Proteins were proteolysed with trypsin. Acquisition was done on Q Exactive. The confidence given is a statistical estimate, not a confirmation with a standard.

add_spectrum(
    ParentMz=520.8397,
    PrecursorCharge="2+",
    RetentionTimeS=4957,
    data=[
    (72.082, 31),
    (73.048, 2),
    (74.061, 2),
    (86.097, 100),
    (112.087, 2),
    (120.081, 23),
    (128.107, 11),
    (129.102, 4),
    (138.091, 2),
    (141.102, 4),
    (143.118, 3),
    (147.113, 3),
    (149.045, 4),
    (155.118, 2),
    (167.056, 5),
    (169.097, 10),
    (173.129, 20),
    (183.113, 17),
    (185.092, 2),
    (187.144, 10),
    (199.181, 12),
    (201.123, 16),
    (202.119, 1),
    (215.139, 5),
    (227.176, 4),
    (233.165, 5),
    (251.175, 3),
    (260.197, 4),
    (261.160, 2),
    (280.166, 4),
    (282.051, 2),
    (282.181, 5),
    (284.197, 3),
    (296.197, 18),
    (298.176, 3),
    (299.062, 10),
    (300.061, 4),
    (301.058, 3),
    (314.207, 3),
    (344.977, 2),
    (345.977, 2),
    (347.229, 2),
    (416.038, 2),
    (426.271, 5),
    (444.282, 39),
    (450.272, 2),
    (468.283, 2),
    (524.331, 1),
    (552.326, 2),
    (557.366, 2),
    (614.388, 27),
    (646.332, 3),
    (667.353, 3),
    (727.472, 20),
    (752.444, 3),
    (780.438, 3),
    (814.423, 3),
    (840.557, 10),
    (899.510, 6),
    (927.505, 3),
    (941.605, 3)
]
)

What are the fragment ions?
m/z 147.11: y1 +K
m/z 260.20: y2 +L
m/z 347.23: y3 +S
m/z 444.28: y4 +P
m/z 557.37: y5 +L
m/z 614.39: y6 +G
m/z 727.47: y7 +L
m/z 840.56: y8 +L
m/z 941.61: y9 +T
m/z 201.12: b2 +VT
m/z 314.21: b3 +L
m/z 129.10: y1-H2O
m/z 426.27: y4-H2O
m/z 183.11: b2-H2O
m/z 296.20: b3-H2O
m/z 173.13: a2
m/z 185.09: PS internal
m/z 187.14: TL-CO internal
m/z 199.18: LL-CO internal
m/z 215.14: TL internal
m/z 227.18: LL internal
m/z 280.17: LPS-H2O internal
m/z 284.20: LLG internal
m/z 298.18: LPS internal
m/z 72.08: immonium V
m/z 74.06: immonium T
m/z 86.10: immonium L/I

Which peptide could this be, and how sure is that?
VTLLGLPSLK
Reliability: 99%

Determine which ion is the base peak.
The m/z 86.097 peak is immonium L/I, meaning the immonium ion of leucine or isoleucine.